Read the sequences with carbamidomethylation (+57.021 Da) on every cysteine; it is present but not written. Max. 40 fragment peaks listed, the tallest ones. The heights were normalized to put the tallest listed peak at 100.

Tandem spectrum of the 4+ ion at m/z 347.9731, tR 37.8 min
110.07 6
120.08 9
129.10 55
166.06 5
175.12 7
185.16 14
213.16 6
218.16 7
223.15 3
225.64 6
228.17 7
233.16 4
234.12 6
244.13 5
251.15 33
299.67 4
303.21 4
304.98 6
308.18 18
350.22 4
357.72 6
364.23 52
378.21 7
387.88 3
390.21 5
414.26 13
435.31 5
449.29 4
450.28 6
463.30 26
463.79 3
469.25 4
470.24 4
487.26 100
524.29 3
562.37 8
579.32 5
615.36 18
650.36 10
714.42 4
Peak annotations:
y(5) 487.26
b(3) 364.23
b(2) 251.15
b(4) 463.30
y(6) 615.36
y(6)^2+ 308.18
int(LV-CO) 185.16
y(8)^2+ 414.26
b(5) 562.37
y(1) 175.12
int(VK) 228.17
imm H 110.07
y(7)^2+ 357.72
int(LV) 213.16
a(4) 435.31
y(4) 390.21
y(5)^2+ 244.13
y(7) 714.42
y(5)-NH3 470.24
int(HLVV) 449.29
y(5)-H2O 469.25
y(6)-NH3^2+ 299.67
y(9)^2+ 463.79
a(2) 223.15
Peptide call: IHLVVLVKPSGAR 0.99
Modified residues: none
Molecular formula: C64H113N19O15
Theoretical neutral mass: 1387.8664 Da
Matched intensity: 72%
Source protein: Coxsackievirus and adenovirus receptor (CXADR, P78310)
Position in protein: 133-145

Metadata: The analysed material came from Homo sapiens. Protein cleavage by trypsin. MS2 fragmentation method: HCD.